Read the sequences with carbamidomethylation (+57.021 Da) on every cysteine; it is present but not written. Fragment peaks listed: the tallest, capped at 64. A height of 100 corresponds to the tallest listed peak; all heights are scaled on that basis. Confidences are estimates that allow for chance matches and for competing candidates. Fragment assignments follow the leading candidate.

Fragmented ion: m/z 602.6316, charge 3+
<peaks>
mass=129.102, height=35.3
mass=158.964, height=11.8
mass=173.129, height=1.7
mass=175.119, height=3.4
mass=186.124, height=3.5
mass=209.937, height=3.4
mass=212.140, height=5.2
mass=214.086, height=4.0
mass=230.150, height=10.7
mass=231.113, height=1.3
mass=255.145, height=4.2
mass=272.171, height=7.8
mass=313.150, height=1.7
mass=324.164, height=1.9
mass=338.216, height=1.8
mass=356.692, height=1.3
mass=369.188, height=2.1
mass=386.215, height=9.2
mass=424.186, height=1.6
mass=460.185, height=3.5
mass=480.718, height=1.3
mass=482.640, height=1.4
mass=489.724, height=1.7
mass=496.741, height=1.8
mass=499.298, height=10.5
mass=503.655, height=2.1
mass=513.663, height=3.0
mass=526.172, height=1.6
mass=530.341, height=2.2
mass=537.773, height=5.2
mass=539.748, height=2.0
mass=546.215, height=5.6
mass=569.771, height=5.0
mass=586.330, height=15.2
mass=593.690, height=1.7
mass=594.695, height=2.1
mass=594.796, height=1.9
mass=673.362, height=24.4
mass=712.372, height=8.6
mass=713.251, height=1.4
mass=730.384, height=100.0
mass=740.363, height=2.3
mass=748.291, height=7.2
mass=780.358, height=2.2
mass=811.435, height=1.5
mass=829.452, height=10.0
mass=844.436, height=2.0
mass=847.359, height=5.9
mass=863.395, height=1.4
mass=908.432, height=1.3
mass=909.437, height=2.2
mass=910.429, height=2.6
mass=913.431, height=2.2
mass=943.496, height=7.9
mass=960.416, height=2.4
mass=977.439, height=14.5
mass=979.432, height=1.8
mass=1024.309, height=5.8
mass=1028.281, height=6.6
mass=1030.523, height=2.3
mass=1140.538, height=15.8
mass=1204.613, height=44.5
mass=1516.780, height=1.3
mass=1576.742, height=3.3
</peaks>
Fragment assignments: 175.119 -> y1 +R, 272.171 -> y2 +P, 386.215 -> y3 +N, 499.298 -> y4 +I, 586.330 -> y5 +S, 673.362 -> y6 +S, 730.384 -> y7 +G, 829.452 -> y8 +V, 943.496 -> y9 +N, 1030.523 -> y10 +S, 1576.742 -> y15, 230.150 -> b2 +TK, 863.395 -> b8, 977.439 -> b9 +N, 255.145 -> y2-17, 369.188 -> y3-17, 712.372 -> y7-18, 356.692 -> y7-18(2+), 811.435 -> y8-18, 780.358 -> y15-17(2+), 212.140 -> b2-18, 913.431 -> b9-64, 960.416 -> b9-17, 313.150 -> int PTN, 460.185 -> int PTNM[+15.9949]
Top candidate: TKPTNM[+15.9949]SSNVGSSINPR
Conf.: 98%
Elemental formula: C72H124N24O28S | Measured neutral mass: 1804.873 Da

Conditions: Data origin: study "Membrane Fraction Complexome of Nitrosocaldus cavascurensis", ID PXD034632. The sample was prepared from Candidatus Nitrosocaldus cavascurensis. Sample details: material: cell membrane fraction; medium: freshwater medium with 1 mM ammonium chloride and 1 mM pyruvate; setting: bioreactor batch culture at 68 °C, pH 7.0; extract: n-dodecyl-beta-D-maltoside solubilized membrane proteins, blue-native PAGE gel bands. The protease used was trypsin. Mass spectrometer: Q Exactive HF. These are deconvoluted peaks, so an ion of higher charge, the precursor included, can appear at its 1+ m/z.